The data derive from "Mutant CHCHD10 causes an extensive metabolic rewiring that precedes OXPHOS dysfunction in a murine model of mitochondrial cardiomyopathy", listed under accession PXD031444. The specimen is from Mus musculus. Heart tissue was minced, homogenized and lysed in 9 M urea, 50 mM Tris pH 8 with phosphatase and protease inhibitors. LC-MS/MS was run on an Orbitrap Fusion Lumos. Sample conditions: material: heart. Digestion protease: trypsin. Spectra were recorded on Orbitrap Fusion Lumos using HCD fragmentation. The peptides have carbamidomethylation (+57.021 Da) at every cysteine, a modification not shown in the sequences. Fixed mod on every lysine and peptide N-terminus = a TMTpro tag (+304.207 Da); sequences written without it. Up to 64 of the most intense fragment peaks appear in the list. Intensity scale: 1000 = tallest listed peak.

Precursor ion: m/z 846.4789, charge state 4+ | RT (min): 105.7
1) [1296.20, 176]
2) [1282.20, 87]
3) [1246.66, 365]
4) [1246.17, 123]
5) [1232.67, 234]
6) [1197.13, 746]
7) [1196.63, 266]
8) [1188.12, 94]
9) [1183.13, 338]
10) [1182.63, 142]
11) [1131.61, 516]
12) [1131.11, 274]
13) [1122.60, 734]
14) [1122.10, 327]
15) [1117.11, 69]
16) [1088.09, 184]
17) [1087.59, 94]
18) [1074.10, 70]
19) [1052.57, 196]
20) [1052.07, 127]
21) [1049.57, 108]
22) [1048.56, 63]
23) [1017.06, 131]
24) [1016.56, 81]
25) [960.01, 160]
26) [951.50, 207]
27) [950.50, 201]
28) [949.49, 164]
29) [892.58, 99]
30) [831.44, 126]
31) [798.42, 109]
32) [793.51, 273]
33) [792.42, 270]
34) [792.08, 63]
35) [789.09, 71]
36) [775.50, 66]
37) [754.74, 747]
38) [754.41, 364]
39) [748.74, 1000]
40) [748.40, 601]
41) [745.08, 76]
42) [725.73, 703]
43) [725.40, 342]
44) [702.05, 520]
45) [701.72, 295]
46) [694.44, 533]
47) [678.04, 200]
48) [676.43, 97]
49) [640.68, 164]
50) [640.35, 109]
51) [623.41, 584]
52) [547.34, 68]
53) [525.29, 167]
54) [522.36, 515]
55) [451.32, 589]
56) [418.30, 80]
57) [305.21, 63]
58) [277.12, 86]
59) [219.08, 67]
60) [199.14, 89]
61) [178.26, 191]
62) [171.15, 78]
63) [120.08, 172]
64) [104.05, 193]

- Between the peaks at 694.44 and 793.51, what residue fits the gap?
  With a residue mass of 99.07, valine (V) matches the gap of 99.07.

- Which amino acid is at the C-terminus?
  K, that is, lysine.

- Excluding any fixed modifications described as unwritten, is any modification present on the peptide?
  None to report.

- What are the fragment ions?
  451.32 y1 +K, 522.36 y2 +A, 623.41 y3 +T, 694.44 y4 +A, 793.51 y5 +V, 892.58 y6 +V, 960.01 b13++, 640.35 b13+++, 1016.56 b14++ +I, 678.04 b14+++, 1052.07 b15++ +A, 701.72 b15+++, 1087.59 b16++ +A, 725.40 b16+++, 1131.11 b17++ +S, 754.41 b17+++, 1196.63 b18++ +M, 1246.17 b19++ +V, 676.43 y4-H2O, 775.50 y5-H2O, 1282.20 y21-NH3++, 951.50 b13-NH3++, 1122.10 b17-H2O++, 1122.60 b17-NH3++, 1188.12 b18-NH3++, 171.15 int. VV-CO, 199.14 int. VV, 219.08 int. SM, 104.05 imm(M), 305.21 cleaved tag, 640.68 b13+++ 13C, 702.05 b15+++ 13C, 725.73 b16+++ 13C, 754.74 b17+++ 13C, 1017.06 b14++ 13C, 1052.57 b15++ 13C, 1088.09 b16++ 13C, 1131.61 b17++ 13C, 1197.13 b18++ 13C

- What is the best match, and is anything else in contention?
  1) RITQETIRQETEEIAASMVVVATAK - confident, 99%

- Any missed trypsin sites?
  2, on the C-terminal side of R1 and R8.

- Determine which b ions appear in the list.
  b13, b14, b15, b16, b17, b18 and b19.

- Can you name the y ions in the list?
  y1, y2, y3, y4, y5 and y6.